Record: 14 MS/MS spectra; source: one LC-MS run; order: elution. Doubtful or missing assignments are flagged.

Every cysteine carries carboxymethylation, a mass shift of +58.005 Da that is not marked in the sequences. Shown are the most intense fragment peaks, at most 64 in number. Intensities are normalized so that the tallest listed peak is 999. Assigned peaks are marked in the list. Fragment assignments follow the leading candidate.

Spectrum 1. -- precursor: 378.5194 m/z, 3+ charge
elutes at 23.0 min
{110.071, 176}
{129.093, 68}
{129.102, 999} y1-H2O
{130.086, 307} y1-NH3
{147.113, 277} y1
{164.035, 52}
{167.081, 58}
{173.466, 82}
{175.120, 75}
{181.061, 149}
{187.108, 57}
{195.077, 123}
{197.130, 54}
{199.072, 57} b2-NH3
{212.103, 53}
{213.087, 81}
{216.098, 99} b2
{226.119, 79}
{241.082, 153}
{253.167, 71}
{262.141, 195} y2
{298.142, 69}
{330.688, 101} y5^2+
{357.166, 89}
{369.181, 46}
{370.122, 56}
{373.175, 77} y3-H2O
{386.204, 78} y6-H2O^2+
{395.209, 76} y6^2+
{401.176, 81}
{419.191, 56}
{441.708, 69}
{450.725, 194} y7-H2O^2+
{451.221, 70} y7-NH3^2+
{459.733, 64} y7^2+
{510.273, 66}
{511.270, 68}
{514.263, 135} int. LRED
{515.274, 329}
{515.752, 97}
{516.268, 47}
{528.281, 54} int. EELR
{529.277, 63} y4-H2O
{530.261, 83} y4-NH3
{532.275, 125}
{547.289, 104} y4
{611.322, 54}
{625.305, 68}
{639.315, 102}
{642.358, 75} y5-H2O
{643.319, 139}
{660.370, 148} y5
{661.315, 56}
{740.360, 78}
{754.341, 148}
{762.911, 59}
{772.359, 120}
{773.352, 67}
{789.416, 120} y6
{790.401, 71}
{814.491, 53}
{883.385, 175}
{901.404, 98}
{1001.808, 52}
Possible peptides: {"SQEELREDK": "confident, 99%"}
Theoretical neutral mass: 1132.5360 Da
Precursor mass error: +0.3 ppm
Share of listed intensity explained: 47%
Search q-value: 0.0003
Protein: Afadin (AFDN, P55196)

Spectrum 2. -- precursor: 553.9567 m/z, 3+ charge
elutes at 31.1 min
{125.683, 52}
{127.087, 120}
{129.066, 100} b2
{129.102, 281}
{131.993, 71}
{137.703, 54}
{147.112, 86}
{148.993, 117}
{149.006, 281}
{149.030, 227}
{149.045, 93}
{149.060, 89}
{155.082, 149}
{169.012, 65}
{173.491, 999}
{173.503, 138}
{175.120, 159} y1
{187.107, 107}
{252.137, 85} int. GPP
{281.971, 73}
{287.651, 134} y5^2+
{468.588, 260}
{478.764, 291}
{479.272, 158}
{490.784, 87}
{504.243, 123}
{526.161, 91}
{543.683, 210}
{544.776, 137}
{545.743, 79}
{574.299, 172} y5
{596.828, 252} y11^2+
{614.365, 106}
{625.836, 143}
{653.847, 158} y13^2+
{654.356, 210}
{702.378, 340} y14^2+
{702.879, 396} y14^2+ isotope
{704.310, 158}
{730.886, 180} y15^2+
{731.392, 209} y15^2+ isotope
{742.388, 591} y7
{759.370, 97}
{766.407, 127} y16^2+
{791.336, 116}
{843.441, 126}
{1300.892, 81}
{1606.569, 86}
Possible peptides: {"AGAGPGGPPQKPAPSSQR": "fairly confident, 90%"}
Theoretical neutral mass: 1658.8489 Da
Precursor mass error: -0.4 ppm
Share of listed intensity explained: 34%
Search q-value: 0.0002
Protein: U3 small nucleolar RNA-associated protein 18 homolog (UTP18, Q9Y5J1)

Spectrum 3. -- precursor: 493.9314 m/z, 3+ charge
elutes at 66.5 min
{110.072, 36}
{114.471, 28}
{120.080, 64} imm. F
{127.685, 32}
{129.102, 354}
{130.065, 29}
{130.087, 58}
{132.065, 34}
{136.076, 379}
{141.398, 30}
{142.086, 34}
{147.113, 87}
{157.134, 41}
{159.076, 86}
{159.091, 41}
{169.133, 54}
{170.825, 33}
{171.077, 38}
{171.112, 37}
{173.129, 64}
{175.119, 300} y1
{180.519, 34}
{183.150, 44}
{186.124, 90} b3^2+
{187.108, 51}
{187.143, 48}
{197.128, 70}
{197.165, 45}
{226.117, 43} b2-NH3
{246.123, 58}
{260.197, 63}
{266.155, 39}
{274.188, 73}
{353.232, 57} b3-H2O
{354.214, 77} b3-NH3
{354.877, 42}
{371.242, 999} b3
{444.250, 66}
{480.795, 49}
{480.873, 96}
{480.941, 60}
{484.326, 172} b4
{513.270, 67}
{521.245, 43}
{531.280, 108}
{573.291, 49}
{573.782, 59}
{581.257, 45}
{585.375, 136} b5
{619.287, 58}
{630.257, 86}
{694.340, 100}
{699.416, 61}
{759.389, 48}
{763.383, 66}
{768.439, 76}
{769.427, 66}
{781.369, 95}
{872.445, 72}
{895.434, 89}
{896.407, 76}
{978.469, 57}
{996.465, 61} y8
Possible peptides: {"NKKITFEDSEIR": "fairly confident, 90%"}
Theoretical neutral mass: 1478.7729 Da
Precursor mass error: -0.4 ppm
Share of listed intensity explained: 35%
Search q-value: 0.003
Protein: G-protein coupled receptor 22 (GPR22, Q99680)

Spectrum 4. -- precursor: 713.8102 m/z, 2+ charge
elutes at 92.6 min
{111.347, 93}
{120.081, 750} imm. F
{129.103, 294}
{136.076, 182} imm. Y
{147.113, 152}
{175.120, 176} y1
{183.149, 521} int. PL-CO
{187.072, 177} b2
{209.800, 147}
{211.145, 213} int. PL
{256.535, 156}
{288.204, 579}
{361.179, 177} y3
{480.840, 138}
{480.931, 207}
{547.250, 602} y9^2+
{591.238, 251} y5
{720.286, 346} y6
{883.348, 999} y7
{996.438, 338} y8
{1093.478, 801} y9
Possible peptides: {"EGFPLYEDDEGR": "confident, 99%"}
Theoretical neutral mass: 1425.6048 Da
Precursor mass error: +0.7 ppm
Share of listed intensity explained: 76%
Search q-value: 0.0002
Protein: Partitioning defective 3 homolog B (PARD3B, Q8TEW8)

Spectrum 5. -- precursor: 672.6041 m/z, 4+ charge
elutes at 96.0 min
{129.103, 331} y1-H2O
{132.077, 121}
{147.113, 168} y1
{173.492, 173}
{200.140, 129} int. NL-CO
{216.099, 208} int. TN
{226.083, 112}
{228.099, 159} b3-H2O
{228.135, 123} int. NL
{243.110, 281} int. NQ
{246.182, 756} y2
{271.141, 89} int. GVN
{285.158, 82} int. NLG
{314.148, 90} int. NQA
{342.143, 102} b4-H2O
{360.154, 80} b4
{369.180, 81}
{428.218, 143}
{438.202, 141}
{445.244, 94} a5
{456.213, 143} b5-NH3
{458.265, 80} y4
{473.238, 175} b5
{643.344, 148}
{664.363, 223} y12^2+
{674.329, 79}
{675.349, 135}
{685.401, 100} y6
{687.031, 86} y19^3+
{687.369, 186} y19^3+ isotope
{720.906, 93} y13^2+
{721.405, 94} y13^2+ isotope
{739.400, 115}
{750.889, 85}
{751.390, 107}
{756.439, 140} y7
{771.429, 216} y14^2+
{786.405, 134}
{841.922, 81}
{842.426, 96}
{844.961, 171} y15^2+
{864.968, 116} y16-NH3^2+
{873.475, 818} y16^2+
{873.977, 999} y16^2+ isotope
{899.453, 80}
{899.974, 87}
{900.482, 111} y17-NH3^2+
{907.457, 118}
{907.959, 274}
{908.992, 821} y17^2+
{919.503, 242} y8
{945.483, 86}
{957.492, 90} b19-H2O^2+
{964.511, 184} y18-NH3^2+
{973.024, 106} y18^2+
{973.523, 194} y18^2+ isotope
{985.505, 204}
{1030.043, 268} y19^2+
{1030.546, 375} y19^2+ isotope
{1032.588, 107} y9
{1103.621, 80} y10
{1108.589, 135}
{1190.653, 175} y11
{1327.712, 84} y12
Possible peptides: {"GSTNLGVNQAGFTLHSAIYAARPDVK": "confident, 99%"}
Theoretical neutral mass: 2686.3827 Da
Precursor mass error: +1.7 ppm
Share of listed intensity explained: 77%
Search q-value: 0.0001
Protein: Alpha-adducin (ADD1, P35611)

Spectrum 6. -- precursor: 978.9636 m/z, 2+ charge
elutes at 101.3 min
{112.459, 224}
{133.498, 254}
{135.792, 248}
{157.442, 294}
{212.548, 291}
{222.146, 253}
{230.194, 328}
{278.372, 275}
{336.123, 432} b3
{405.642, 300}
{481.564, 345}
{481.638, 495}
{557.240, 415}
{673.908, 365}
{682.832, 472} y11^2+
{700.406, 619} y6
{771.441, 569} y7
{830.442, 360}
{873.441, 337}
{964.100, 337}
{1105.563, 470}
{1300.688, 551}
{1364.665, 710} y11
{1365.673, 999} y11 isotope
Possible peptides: {"STM[Oxidation]VGTPYWM[Oxidation]APEVVTR": "fairly confident, 90%"}
Theoretical neutral mass: 1955.9121 Da
Precursor mass error: +0.3 ppm
Share of listed intensity explained: 38%
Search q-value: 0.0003

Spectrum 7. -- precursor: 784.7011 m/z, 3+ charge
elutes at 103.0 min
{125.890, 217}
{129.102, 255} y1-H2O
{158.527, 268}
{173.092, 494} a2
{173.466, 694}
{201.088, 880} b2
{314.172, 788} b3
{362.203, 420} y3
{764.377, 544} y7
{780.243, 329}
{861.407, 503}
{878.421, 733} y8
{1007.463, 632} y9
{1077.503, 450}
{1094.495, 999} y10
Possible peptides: {"AELVCLNNTEISENSSDLSQK": "fairly confident, 90%"}
Theoretical neutral mass: 2351.0798 Da
Precursor mass error: +0.7 ppm
Share of listed intensity explained: 70%
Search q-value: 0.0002
Protein: Ankycorbin (RAI14, Q9P0K7)

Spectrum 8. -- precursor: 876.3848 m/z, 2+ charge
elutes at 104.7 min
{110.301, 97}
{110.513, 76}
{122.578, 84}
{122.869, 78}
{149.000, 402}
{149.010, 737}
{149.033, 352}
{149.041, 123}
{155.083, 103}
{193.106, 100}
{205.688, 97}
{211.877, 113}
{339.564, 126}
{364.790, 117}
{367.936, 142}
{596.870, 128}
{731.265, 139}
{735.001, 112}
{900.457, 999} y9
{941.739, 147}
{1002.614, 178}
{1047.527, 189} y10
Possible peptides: {"DDSSGGWFPQEGGGISR": "tentative, 60%", "other": "tentative, 40%"}

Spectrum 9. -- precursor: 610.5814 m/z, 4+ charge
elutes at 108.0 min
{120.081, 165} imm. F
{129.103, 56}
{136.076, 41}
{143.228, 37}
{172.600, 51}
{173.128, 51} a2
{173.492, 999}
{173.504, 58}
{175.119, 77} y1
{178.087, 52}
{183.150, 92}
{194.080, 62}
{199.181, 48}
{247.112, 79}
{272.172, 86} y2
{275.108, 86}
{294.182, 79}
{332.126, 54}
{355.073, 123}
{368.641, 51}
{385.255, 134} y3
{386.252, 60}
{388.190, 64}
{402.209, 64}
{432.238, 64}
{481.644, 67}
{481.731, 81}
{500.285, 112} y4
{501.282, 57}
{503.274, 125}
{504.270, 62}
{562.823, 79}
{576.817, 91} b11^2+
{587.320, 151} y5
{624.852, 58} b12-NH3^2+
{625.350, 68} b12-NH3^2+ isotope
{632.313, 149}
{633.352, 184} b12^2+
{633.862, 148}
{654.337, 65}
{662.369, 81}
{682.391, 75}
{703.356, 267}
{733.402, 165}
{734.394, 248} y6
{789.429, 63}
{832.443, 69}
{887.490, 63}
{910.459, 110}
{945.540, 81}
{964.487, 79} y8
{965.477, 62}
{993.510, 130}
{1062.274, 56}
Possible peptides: {"VTGNFKHASPILPITEFSDIPR": "fairly confident, 90%"}
Theoretical neutral mass: 2438.2958 Da
Precursor mass error: +0.3 ppm
Share of listed intensity explained: 26%
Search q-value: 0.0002
Protein: Lamina-associated polypeptide 2, isoforms beta/gamma (TMPO, P42167)

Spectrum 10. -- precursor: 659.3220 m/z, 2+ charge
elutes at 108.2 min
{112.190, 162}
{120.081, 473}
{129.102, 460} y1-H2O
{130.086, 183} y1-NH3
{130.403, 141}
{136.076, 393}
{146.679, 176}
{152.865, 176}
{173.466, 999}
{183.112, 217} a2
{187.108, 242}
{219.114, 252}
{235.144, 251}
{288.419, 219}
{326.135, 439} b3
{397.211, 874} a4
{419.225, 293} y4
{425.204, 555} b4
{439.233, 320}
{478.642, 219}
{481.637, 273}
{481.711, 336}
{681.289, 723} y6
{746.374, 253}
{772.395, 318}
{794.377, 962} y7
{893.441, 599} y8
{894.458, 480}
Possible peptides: {"[Gln->pyro-Glu]-QVDVVITCTGNK": "fairly confident, 90%"}
Theoretical neutral mass: 1316.6282 Da
Precursor mass error: +0.9 ppm
Share of listed intensity explained: 48%
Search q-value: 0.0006
Protein: S-adenosylhomocysteine hydrolase-like protein 1 (AHCYL1, O43865)

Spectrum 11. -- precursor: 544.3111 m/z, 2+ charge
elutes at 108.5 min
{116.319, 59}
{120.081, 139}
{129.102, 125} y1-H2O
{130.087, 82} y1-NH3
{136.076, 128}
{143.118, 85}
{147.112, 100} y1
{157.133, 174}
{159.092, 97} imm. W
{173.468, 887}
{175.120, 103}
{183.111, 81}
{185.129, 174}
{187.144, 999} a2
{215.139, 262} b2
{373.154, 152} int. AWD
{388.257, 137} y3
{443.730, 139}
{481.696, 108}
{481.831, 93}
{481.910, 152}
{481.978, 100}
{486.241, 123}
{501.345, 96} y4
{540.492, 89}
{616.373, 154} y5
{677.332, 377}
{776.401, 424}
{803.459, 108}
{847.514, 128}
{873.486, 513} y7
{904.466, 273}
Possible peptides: {"TIAWDLLQK": "confident, 99%"}
Theoretical neutral mass: 1086.6073 Da
Precursor mass error: +0.3 ppm
Share of listed intensity explained: 41%
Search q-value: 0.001
Protein: Ubiquitin carboxyl-terminal hydrolase 31 (USP31, Q70CQ4)

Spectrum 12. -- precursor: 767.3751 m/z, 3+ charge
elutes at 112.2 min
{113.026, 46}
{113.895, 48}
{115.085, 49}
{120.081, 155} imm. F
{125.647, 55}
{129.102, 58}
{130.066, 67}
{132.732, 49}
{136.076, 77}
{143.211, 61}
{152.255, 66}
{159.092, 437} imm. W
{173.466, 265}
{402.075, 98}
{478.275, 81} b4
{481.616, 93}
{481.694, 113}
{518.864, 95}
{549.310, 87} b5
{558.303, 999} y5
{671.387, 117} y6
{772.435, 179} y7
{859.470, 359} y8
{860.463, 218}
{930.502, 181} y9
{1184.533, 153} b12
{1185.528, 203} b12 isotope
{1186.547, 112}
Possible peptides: {"NHLLADGGSFGDWASTIPGQTR": "fairly confident, 90%"}
Theoretical neutral mass: 2299.0982 Da
Precursor mass error: +2.3 ppm
Share of listed intensity explained: 65%
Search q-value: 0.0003
Protein: Rho GTPase-activating protein 10 (ARHGAP10, A1A4S6)

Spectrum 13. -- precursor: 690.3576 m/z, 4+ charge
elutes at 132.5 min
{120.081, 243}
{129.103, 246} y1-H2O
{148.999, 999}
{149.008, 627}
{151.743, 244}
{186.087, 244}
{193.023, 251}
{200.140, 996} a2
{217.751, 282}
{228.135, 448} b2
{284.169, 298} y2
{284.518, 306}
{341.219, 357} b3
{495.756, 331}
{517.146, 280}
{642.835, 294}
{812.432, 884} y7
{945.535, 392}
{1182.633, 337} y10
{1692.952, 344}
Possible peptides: {"NLLLGEHDVPLTCIEQIVTVNDHK": "tentative, 60%", "other": "tentative, 40%"}

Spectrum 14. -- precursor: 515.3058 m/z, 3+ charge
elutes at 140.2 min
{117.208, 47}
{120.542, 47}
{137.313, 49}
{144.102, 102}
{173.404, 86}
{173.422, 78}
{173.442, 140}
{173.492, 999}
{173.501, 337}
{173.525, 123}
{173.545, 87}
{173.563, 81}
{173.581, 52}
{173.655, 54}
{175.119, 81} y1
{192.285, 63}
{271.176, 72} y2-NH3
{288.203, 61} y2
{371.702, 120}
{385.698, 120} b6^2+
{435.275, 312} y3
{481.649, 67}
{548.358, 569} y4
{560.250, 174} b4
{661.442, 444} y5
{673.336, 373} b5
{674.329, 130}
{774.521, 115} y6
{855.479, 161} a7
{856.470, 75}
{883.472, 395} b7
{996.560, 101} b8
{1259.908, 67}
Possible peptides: {"LRECLPLIIFLR": "confident, 99%"}
Theoretical neutral mass: 1542.8956 Da
Precursor mass error: -0.0 ppm
Share of listed intensity explained: 51%
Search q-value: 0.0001
Protein: Small ribosomal subunit protein eS4, X isoform (RPS4X, P62701)

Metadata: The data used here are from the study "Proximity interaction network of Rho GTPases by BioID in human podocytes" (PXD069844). The biological material was derived from Homo sapiens. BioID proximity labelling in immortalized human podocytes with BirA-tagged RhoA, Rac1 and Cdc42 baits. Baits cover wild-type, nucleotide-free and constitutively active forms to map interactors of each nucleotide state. Sample details: material: immortalized podocytes, streptavidin pulldown; treatment: BioID bait Rac1; genotype: nucleotide-free mutant. Digestion protease: trypsin. Instrument of acquisition: Orbitrap Fusion.